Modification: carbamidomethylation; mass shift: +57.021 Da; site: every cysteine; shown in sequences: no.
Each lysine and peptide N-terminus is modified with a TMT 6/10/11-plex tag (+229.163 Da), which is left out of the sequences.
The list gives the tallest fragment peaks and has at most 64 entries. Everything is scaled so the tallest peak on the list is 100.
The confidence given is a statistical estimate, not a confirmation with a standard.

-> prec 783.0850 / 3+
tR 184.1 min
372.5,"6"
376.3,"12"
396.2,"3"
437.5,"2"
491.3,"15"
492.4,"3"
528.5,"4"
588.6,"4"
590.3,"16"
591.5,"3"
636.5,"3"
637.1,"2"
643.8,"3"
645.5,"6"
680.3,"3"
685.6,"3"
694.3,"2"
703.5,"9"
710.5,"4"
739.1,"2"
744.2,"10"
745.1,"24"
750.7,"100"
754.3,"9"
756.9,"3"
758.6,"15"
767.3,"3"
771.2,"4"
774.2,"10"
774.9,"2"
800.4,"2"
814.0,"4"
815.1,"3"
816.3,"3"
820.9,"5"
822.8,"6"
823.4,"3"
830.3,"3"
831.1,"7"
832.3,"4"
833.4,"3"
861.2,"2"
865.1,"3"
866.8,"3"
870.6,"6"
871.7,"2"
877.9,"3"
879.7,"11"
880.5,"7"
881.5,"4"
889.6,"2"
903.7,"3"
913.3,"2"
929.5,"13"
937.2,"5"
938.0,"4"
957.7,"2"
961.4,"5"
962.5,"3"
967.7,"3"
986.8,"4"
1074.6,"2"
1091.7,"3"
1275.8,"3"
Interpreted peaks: {"376.3": "y1", "491.3": "y2", "492.4": "y2 M+1", "588.6": "b7-H3PO4++", "590.3": "y3", "591.5": "y3 M+1", "703.5": "y4", "745.1": "y11-H2O++", "750.7": "prec-H3PO4+++", "754.3": "y11++", "758.6": "b9++", "774.2": "b10-H3PO4++", "879.7": "b11++", "961.4": "y6", "962.5": "y6 M+1", "1074.6": "y7"}
Peptide: SKS[+79.9663]MTAELEELVDK, probability 0.45; alternatively S[+79.9663]KSMTAELEELVDK, probability 0.40; alternatively SKSMT[+79.9663]AELEELVDK, probability 0.10
Localization is not certain.

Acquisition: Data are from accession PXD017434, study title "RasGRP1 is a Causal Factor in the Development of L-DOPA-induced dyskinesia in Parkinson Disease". organism=Mus musculus. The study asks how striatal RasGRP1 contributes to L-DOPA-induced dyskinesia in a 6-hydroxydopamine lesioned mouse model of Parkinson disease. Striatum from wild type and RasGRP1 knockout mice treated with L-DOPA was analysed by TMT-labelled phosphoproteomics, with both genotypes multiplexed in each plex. Sample details: material: striatum; treatment: L-DOPA; extract: phosphopeptide enrichment (Fe-NTA). Proteolysis was carried out with trypsin. The measurements used Orbitrap Fusion as the mass spectrometer and CID for fragmentation. Fragment tolerance: 0.5 m/z.